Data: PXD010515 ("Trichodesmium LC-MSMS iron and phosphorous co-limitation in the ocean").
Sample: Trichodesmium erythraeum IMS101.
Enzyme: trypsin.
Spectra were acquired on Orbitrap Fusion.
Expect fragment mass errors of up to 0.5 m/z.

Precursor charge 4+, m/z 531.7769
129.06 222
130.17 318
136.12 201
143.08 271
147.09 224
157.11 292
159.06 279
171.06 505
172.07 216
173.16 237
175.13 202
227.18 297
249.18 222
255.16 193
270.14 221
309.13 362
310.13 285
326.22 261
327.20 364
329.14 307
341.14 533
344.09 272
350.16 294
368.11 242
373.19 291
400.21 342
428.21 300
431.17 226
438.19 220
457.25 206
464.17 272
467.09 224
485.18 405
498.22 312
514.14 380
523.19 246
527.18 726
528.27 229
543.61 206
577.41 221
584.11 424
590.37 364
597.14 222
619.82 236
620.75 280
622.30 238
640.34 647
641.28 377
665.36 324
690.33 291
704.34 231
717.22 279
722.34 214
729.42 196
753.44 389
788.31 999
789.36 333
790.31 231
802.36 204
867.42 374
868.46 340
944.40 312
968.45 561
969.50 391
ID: VMHESFGVGLVTNILGEGHK
ID confidence: near certain
Alternatives: none
Modified residues: none; Chemical formula: C94H150N26O28S; Mass error: -2.3 ppm; Explained intensity: 40%; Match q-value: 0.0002; Protein: ATP-dependent DNA helicase (Tery_4232, Q10WZ1)
Fragment ions:
* 129.06 = y1-H2O
* 147.09 = y1
* 171.06 = y3²⁺
* 249.18 = b4²⁺
* 341.14 = y3
* 350.16 = b3-H2O
* 368.11 = b3
* 527.18 = y5
* 528.27 = y5 13C
* 584.11 = b5
* 619.82 = y12²⁺
* 622.30 = y6-H2O
* 640.34 = y6
* 753.44 = y7
* 788.31 = b7
* 789.36 = b7 13C
* 867.42 = y8
* 944.40 = b9
* 968.45 = y9
* 969.50 = y9 13C